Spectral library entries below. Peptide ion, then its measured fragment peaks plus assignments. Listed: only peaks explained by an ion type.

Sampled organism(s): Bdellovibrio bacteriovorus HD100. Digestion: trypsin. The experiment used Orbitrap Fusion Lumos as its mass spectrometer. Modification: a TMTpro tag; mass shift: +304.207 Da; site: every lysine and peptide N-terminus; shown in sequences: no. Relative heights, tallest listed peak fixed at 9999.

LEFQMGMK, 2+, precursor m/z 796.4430
305.213 (4472) [cleaved tag]
390.302 (2409) [a1]
418.298 (6130) [b1]
451.320 (9999) [y1]
547.341 (6883) [b2]
582.360 (1962) [y2]
639.382 (3912) [y3]
694.409 (1954) [b3]
770.423 (3800) [y4]
822.470 (5229) [b4]
898.475 (1105) [y5]
953.505 (2093) [b5]
1010.532 (2623) [b6]
1045.550 (1087) [y6]
1174.593 (1407) [y7]
Conf.: 99%

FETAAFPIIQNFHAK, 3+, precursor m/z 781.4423
120.081 (2228) [imm. F]
209.103 (217) [internal HA]
211.144 (1080) [internal PI]
242.150 (289) [internal IQ]
243.108 (351) [internal QN]
245.128 (172) [internal FP]
285.134 (309) [internal FH]
305.214 (751) [cleaved tag]
324.228 (586) [internal PII]
330.211 (2331) [y3^2]
356.194 (323) [internal IQN]
358.212 (216) [internal FPI]
399.178 (250) [internal NFH]
403.745 (463) [y4^2]
424.289 (346) [a1]
451.320 (3713) [y1]
452.284 (1527) [b1]
460.767 (668) [y5^2]
516.283 (568) [y6-NH3^2]
522.356 (6176) [y2]
524.796 (370) [y6^2]
581.330 (1656) [b2]
659.415 (4577) [y3]
664.364 (358) [b3-H2O]
677.894 (358) [y9-NH3^2]
682.372 (1208) [b3]
686.405 (1207) [y9^2]
713.399 (355) [internal PIIQNF]
725.414 (275) [a4]
735.399 (388) [b4-H2O]
753.409 (3281) [b4]
759.938 (326) [y10^2]
775.766 (487) [precursor-NH3^3]
796.450 (376) [a5]
806.486 (1625) [y4]
822.456 (191) [y12-NH3^2]
824.446 (9472) [b5]
903.503 (269) [y5-NH3]
910.984 (211) [b13^2]
920.526 (1669) [y5]
943.521 (1144) [a6]
946.507 (218) [b14^2]
953.504 (300) [b6-H2O]
971.514 (9999) [b6]
1031.558 (1151) [y6-NH3]
1048.583 (1037) [y6]
1068.565 (450) [b7]
1144.639 (152) [y7-NH3]
1153.653 (237) [a8]
1161.668 (1067) [y7]
1181.651 (1957) [b8]
1274.753 (292) [y8]
1294.735 (705) [b9]
1354.779 (320) [y9-NH3]
1371.805 (2055) [y9]
1422.790 (156) [b10]
1518.872 (340) [y10]
1536.829 (137) [b11]
1589.922 (282) [y11]
1683.910 (234) [b12]
Conf.: 99%